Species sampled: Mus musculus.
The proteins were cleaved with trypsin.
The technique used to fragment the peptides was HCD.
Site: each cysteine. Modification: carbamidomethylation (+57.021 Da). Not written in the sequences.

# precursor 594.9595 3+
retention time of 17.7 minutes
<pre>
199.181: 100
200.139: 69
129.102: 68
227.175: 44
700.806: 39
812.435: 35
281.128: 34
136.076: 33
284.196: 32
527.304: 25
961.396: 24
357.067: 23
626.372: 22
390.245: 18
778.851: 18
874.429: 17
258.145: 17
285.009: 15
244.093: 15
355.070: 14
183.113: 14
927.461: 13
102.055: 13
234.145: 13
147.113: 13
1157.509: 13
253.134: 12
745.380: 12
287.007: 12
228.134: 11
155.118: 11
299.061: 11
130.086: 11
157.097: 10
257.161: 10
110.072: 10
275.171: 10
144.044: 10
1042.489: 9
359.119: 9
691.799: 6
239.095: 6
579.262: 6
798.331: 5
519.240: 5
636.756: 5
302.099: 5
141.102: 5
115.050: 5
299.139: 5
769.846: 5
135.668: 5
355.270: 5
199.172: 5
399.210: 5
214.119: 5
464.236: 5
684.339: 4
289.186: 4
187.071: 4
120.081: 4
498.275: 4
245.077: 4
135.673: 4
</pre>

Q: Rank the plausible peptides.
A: ILGVGGEDDDGEVHRSK
Confidence: 99%
Next best: n/a

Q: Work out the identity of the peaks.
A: [(147.11, "y1"), (234.15, "y2"), (390.25, "y3"), (527.30, "y4"), (626.37, "y5"), (812.44, "y7"), (927.46, "y8"), (464.24, "y8(2+)"), (1042.49, "y9"), (579.26, "y10(2+)"), (700.81, "y13(2+)"), (778.85, "y15(2+)"), (227.18, "b2"), (284.20, "b3"), (129.10, "y1-H2O"), (130.09, "y1-NH3"), (691.80, "y13-H2O(2+)"), (769.85, "y15-H2O(2+)"), (199.18, "a2"), (115.05, "int(GG)"), (157.10, "int(GV)"), (187.07, "int(GE)"), (214.12, "int(GVG)"), (244.09, "int(GGE)"), (245.08, "int(ED)"), (302.10, "int(GED)"), (359.12, "int(GGED)"), (102.06, "imm. E"), (110.07, "imm. H")]